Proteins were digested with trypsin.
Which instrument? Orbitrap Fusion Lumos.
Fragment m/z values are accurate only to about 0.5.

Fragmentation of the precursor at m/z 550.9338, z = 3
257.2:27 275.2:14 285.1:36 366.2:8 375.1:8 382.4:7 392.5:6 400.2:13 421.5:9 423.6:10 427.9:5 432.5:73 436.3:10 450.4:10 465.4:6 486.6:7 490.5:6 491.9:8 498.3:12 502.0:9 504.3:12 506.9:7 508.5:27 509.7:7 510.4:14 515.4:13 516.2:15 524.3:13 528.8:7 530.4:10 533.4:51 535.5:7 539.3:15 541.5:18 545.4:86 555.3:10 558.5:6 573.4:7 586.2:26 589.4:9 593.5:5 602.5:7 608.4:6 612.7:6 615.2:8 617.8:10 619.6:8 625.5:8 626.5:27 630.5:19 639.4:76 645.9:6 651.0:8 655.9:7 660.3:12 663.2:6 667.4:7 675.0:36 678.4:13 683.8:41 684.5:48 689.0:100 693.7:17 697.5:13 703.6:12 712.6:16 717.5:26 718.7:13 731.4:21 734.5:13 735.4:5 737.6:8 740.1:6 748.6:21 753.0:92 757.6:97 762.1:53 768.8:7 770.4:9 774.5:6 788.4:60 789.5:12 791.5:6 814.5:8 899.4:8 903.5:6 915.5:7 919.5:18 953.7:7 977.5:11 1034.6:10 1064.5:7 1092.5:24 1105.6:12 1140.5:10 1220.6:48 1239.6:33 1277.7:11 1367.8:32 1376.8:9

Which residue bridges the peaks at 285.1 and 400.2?
The gap comes to 115.1. The residue that fits is aspartate (D), residue mass 115.0.

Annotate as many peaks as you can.
275.2 y2 +KK, 432.5 y7²⁺, 533.4 y9²⁺ +SD, 626.5 y11²⁺ +AD, 683.8 y12²⁺ +D, 757.6 y13²⁺ +F, 285.1 b2 +HF, 400.2 b3 +D, 586.2 b5 +AD, 788.4 b7 +SD, 903.5 b8 +D, 530.4 b9²⁺ +R, 1277.7 b11 +FA, 639.4 b11²⁺, 1376.8 b12 +V, 689.0 b12²⁺, 753.0 b13²⁺ +K, 731.4 y6-NH3, 630.5 b11-H2O²⁺, 257.2 a2 or y2-H2O, 748.6 y6 or y13-H2O²⁺, 545.4 parent-H2O³⁺, 789.5 b7 iso1

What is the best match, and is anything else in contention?
- HFDADSDDRFAVKK | 99%

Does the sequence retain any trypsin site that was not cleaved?
After R9 and K13; 2 in total.